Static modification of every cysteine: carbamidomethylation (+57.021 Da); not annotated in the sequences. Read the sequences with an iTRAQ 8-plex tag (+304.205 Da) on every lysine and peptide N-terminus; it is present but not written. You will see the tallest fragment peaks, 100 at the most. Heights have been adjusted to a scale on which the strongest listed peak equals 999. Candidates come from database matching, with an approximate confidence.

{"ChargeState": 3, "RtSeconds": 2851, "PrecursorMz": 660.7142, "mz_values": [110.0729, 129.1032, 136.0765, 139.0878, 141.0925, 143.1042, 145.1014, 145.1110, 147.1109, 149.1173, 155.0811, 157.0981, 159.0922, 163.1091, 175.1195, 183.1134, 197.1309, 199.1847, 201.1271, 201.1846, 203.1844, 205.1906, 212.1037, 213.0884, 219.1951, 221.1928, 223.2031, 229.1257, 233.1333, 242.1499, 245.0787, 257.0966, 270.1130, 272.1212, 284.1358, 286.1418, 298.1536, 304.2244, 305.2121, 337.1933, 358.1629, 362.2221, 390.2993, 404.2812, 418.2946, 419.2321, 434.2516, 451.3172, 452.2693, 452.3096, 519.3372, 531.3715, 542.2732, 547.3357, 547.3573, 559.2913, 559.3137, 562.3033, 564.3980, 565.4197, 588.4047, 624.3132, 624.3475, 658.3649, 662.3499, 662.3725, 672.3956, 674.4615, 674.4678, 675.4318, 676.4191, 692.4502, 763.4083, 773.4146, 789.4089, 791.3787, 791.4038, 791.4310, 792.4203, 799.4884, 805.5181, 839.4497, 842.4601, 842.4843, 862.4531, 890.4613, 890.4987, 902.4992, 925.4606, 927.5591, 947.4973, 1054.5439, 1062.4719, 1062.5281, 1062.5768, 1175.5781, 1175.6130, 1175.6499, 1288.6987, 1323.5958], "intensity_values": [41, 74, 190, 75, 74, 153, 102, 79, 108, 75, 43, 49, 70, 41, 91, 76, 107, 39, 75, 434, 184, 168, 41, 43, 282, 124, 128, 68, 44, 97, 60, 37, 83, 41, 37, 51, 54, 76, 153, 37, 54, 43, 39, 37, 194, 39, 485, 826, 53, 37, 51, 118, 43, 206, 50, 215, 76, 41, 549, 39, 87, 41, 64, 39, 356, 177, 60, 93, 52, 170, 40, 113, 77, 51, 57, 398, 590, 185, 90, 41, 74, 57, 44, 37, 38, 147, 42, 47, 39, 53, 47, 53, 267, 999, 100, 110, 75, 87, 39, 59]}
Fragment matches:
| m/z | ion |
|---|---|
| 451.32 | y1 +K |
| 564.40 | y2 +L |
| 692.45 | y3 +Q |
| 434.25 | b1 +E |
| 547.34 | b2 +I |
| 662.37 | b3 +D |
| 791.40 | b4 +E |
| 890.46 | b5 +V |
| 947.50 | b6 +G |
| 1062.53 | b7 +D |
| 1175.61 | b8 +L |
| 1288.70 | b9 +L |
| 675.43 | y3-NH3 |
| 519.34 | a2 |
| 763.41 | a4 |
| 272.12 | int. VGD |
| 305.21 | whole tag |
Top candidate: EIDEVGDLLQLK
Estimated probability: 99%
Also possible: -
Modified residues: only the fixed ones
Monoisotopic mass: 1979.1400 Da
Precursor error: -9.7 ppm
Matched intensity: 39%
Bonds covered: 11 of 11
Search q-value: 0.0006
Protein match: Aminotransferase class I/classII large domain-containing protein (SPTLC2, A0ABI7ZT58)
Species: Felis catus
Observed mass: 1979.121 Da

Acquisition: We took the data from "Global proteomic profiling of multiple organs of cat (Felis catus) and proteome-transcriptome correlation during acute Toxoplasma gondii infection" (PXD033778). The sample was sourced from Felis catus. Experimental condition: time: 7 days post-infection. Proteolytic enzyme: trypsin. The data come from TripleTOF 5600.